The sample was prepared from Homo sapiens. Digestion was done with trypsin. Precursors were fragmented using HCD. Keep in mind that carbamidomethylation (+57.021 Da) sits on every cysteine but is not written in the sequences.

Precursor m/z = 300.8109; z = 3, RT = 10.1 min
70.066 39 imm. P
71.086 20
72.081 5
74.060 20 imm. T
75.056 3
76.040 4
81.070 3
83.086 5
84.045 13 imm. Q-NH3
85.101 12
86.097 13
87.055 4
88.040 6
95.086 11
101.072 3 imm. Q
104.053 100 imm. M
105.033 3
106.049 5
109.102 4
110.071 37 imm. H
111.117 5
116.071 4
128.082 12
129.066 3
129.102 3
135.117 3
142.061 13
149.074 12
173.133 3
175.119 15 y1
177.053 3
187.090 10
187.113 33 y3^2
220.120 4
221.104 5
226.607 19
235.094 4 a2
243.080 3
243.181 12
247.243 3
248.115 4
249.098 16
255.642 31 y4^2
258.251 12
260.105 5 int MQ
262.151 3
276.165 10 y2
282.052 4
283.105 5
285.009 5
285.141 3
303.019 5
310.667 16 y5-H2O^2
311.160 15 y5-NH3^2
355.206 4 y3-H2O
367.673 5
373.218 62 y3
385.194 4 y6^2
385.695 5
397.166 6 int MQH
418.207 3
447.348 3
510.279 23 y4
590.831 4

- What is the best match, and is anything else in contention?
  MMQHPTR
P(correct): 95%